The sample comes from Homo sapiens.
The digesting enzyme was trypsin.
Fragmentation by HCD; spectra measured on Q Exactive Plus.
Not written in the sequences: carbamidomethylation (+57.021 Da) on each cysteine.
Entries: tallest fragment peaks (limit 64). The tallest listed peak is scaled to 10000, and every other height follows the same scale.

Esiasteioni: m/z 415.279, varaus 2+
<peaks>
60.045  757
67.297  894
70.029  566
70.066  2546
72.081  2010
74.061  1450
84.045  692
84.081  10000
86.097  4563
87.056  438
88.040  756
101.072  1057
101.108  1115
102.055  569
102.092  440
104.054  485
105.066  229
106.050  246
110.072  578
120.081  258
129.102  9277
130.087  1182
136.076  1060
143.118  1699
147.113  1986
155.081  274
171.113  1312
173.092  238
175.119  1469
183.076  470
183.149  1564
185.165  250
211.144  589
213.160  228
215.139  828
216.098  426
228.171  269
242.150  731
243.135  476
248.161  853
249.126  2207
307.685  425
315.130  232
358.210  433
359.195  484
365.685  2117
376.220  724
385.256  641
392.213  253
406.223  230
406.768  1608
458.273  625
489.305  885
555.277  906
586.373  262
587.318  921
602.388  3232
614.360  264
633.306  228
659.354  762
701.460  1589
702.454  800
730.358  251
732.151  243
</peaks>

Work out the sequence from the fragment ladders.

Precursor at m/z 415.279 and 2+, hence neutral mass 828.543 Da.

The y series is read from the C-terminus and starts from water plus a proton (19.018):
y1 147.113: +128.095 = K
y2 248.161: +101.048 = T
y3 376.220: +128.059 = Q
y4 489.305: +113.085 = L/I
y5 602.388: +113.083 = L/I
y6 701.460: +99.072 = V
What remains between the final y ion and the whole peptide (MH+)? 128.09 = K

Answer: the peptide is KVLIQTK, with calculated mass 828.543 Da. These steps cannot tell L from I.

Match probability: 99%
Explained peaks: 72.08 [imm(V)]; 74.06 [imm(T)]; 84.05 [imm(Q-NH3)]; 84.08 [imm(K-NH3)]; 86.10 [imm(L/I)]; 101.07 [imm(Q)]; 101.11 [a1]; 129.10 [y1-H2O]; 130.09 [y1-NH3]; 147.11 [y1]; 211.14 [b2-NH3]; 228.17 [b2]; 248.16 [y2]; 358.21 [y3-H2O]; 359.20 [y3-NH3]; 376.22 [y3]; 406.77 [precursor-NH3^2+]; 489.31 [y4]; 602.39 [y5]; 701.46 [y6]